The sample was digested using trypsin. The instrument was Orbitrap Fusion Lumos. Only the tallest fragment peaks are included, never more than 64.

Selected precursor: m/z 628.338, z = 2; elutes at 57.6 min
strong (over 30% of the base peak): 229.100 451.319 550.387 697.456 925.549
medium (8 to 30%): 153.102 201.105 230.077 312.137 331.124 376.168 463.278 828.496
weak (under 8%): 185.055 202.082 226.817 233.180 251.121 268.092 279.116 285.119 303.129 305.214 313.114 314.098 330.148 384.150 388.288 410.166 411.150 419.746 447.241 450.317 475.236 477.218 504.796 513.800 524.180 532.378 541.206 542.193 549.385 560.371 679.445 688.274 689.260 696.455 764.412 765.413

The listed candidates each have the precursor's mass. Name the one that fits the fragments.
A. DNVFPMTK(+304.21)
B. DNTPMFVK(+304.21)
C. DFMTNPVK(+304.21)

Candidate B.

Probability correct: 99%
Fragment ions: 451.319 y1, 550.387 y2, 697.456 y3, 828.496 y4, 925.549 y5, 463.278 y5 2+, 513.800 y6 2+, 230.077 b2, 331.124 b3, 532.378 y2-H2O, 679.445 y3-H2O, 504.796 y6-H2O 2+, 313.114 b3-H2O, 314.098 b3-NH3, 410.166 b4-H2O, 411.150 b4-NH3, 541.206 b5-H2O, 542.193 b5-NH3, 688.274 b6-H2O, 689.260 b6-NH3, 202.082 a2, 303.129 a3, 201.105 int PM-CO, 229.100 int PM, 251.121 int MF-CO, 279.116 int MF, 312.137 int TPM-H2O, 330.148 int TPM, 376.168 int PMF, 475.236 int PMFV, 477.218 int TPMF, 305.214 tag ion